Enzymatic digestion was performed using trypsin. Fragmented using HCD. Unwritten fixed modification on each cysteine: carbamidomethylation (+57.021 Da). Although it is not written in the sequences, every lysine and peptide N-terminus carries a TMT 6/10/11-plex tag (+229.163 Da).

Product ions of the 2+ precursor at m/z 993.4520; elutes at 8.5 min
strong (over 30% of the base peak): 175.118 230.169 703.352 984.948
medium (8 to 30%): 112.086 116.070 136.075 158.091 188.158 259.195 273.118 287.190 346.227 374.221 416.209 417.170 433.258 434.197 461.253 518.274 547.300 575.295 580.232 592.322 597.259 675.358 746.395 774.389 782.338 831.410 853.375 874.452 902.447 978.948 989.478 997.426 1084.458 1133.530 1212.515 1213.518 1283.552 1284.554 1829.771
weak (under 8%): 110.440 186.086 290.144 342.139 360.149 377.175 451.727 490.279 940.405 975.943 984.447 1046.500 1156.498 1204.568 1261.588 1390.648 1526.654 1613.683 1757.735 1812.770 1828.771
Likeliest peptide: GSSGGQAGASGSAGQYGSDR (0.99)
Precursor mass error: -7.2 ppm; Bond coverage: 19 of 19; Neutral mass: 1984.889 Da; Order taken from the database: none
Labelled peaks: {"112.086": "R-NH3 immonium", "136.075": "Y immonium", "158.091": "y1-NH3", "175.118": "y1", "186.086": "int GQ", "230.169": "intact tag", "259.195": "a1", "273.118": "y2-NH3", "287.190": "b1", "290.144": "y2", "346.227": "a2", "360.149": "y3-NH3", "374.221": "b2", "377.175": "y3", "417.170": "y4-NH3", "433.258": "a3", "434.197": "y4", "461.253": "b3", "490.279": "a4", "518.274": "b4", "547.300": "a5", "575.295": "b5", "580.232": "y5-NH3", "597.259": "y5", "675.358": "a6", "703.352": "b6", "746.395": "a7", "774.389": "b7", "782.338": "y7", "831.410": "b8", "853.375": "y8", "874.452": "a9", "902.447": "b9", "940.405": "y9", "984.447": "precursor-H2O 2+", "984.948": "precursor-NH3 2+", "989.478": "b10", "997.426": "y10", "1046.500": "b11", "1084.458": "y11", "1133.530": "b12", "1204.568": "b13", "1212.515": "y13", "1213.518": "y13 isotope", "1261.588": "b14", "1283.552": "y14", "1284.554": "y14 isotope"}